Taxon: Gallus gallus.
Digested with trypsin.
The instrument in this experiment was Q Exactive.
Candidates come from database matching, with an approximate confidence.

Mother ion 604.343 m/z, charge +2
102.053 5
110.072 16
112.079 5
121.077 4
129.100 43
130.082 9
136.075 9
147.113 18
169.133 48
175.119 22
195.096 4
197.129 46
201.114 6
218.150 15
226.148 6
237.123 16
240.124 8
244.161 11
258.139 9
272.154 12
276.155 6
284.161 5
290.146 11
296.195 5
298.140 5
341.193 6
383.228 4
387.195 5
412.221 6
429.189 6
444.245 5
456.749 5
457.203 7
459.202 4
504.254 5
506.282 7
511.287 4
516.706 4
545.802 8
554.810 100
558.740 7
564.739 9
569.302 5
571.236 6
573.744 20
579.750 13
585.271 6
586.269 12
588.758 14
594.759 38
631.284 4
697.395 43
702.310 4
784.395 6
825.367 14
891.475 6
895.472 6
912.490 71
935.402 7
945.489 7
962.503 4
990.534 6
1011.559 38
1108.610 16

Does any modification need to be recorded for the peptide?
Negative.

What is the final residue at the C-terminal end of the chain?
The residue is lysine (K).

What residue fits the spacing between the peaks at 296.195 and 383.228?
Measured gap 87.033 versus residue mass 87.032: a match to serine (S).

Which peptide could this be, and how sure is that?
1. VPVSQPRPEAK (prob. 0.99)

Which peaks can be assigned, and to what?
147.11 = y1, 218.15 = y2, 444.25 = y4, 697.40 = y6, 912.49 = y8, 456.75 = y8^2, 1011.56 = y9, 506.28 = y9^2, 1108.61 = y10, 554.81 = y10^2, 197.13 = b2, 296.20 = b3, 383.23 = b4, 511.29 = b5, 990.53 = b9, 545.80 = y10-H2O^2, 169.13 = a2, 284.16 = internal PVS, 298.14 = internal PEA, 412.22 = internal PVSQ

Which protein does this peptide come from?
Ras GTPase-activating protein-binding protein 1 (RCJMB04_1j5, Q5ZMN1), residues 277 to 287 (shared; other genes: 1).

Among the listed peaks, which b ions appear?
b2, b3, b4, b5 and b9.

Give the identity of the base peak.
Ion y10^2 is the peak at m/z 554.810: the last 10 residues (PVSQPRPEAK), charge 2+.

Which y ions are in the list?
y1, y2, y4, y6, y8, y9 and y10.